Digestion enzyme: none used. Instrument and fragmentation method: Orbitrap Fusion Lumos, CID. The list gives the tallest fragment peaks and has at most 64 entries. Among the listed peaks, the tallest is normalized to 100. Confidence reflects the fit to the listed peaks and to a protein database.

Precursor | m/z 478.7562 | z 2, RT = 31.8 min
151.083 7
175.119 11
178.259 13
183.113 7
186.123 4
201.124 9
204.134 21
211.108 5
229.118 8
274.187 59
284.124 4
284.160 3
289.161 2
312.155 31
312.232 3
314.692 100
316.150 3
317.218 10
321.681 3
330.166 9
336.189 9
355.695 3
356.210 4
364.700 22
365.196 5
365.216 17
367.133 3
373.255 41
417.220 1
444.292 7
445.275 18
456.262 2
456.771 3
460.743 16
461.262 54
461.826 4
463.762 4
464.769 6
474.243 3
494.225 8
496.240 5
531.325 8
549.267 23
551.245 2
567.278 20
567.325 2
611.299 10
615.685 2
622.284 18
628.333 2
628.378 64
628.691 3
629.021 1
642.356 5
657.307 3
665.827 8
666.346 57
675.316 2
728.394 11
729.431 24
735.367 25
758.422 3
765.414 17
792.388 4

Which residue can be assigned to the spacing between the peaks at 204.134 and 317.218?
Observed 113.084, residue mass 113.084, matched to leucine or isoleucine (L/I).

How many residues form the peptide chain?
10 residues in total.

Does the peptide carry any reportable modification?
No.

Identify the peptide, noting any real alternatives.
1. EVGPEGALGK (almost certain)

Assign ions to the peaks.
| m/z | ion |
|---|---|
| 186.123 | y2-H2O |
| 201.124 | a2 |
| 204.134 | y2 |
| 211.108 | b2-H2O |
| 229.118 | b2 |
| 284.124 | int. GPE |
| 317.218 | y3 |
| 336.189 | y7++ |
| 355.695 | y8-H2O++ |
| 364.700 | y8++ |
| 445.275 | y5 |
| 494.225 | b5-H2O |
| 551.245 | b6-H2O |
| 622.284 | b7-H2O |
| 728.394 | y8 |
| 735.367 | b8-H2O |
| 792.388 | b9-H2O |
Looks chimeric with: EVTPSAVVR (2+), giving y1 175.119, y2 274.187, b3 330.166, y3 373.255, y4 444.292, y5 531.325, y6 628.378